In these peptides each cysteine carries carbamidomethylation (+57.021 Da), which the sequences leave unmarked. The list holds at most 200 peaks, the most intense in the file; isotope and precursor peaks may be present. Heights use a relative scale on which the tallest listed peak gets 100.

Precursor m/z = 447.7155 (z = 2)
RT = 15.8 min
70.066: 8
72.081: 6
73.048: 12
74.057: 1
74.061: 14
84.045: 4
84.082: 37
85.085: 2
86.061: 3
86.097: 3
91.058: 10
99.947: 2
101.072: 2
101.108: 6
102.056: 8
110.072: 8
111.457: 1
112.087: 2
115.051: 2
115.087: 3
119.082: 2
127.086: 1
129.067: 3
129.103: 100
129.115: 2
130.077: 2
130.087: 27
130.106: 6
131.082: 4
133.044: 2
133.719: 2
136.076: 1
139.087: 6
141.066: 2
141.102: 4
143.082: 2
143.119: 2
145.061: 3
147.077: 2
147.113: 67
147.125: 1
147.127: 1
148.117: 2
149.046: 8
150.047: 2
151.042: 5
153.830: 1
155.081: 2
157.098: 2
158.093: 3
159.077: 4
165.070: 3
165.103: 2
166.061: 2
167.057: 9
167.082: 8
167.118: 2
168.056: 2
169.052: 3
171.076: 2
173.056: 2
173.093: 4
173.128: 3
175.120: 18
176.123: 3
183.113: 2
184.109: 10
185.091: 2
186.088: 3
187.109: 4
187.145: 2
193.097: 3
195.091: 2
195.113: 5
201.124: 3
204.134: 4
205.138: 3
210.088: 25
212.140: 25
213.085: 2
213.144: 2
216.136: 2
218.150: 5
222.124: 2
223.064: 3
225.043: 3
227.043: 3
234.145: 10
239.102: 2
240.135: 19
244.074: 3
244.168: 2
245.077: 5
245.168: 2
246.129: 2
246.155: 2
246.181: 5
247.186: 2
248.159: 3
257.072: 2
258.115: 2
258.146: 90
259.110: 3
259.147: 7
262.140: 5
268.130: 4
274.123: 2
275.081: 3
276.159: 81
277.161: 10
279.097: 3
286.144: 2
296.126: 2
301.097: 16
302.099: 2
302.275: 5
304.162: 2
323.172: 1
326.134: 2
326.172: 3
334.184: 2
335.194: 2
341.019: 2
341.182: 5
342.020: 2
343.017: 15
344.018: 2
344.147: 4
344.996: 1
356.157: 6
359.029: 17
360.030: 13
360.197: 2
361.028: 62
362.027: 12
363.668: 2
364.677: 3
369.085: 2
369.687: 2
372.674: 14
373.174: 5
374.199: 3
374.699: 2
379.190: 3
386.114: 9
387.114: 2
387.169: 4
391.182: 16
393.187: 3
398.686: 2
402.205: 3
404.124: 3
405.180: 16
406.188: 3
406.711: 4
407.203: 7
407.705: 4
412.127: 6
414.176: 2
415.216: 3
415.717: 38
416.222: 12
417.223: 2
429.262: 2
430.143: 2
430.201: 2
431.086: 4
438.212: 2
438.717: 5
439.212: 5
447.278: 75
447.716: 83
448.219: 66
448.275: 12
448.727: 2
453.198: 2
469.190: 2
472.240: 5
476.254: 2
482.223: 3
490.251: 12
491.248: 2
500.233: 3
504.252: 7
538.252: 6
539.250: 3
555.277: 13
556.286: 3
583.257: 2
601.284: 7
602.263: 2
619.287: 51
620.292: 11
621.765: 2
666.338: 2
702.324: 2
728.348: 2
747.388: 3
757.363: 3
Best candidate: M(ox)KEVDEK
Probability: 99%
Chemical formula: C36H63N9O15S
Monoisotopic mass: 893.4164 Da
Mass error: +0.0 ppm
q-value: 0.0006
Protein match: protein disulfide-isomerase (Pdi5, D8LG24)
Species: Ectocarpus siliculosus
Residues the ladder does not order: K2-E3
Assignments: 72.081 -> imm. V, 84.045 -> imm. E-H2O, 84.082 -> imm. K-NH3, 85.085 -> imm. K-NH3+i, 101.108 -> imm. K, 102.056 -> imm. E, 129.103 -> y1-H2O, 130.087 -> y1-NH3, 147.113 -> y1, 148.117 -> y1+i, 212.140 -> b2-CH4SO, 213.144 -> b2-CH4SO+i, 258.146 -> y2-H2O, 259.110 -> b2-NH3, 259.147 -> y2-H2O+i, 276.159 -> y2, 277.161 -> y2+i, 326.134 -> int EVD-H2O, 341.182 -> b3-CH4SO, 344.147 -> int EVD, 373.174 -> y3-H2O, 374.199 -> y6²⁺, 374.699 -> y6²⁺+i, 387.169 -> b3-H2O, 391.182 -> y3, 405.180 -> b3, 406.188 -> b3+i, 415.717 -> prec-CH4SO²⁺, 416.222 -> prec-CH4SO²⁺+i, 438.717 -> prec-H2O²⁺, 439.212 -> prec-NH3²⁺, 447.716 -> prec²⁺, 448.219 -> prec²⁺+i, 472.240 -> y4-H2O, 476.254 -> a4, 490.251 -> y4, 504.252 -> b4, 555.277 -> b5-CH4SO, 601.284 -> y5-H2O, 602.263 -> b5-NH3, 619.287 -> b5, 620.292 -> b5+i, 747.388 -> y6

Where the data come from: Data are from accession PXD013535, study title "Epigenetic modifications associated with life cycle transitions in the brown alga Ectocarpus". The sample material stems from Ectocarpus siliculosus. The sample: strain: Ec32; material: histones from isolated nuclei; extract: acid-extracted histones, SDS-PAGE gel band, protease digest. Protein digestion was performed with trypsin. Fragmentation: HCD; instrument: Q Exactive HF-X.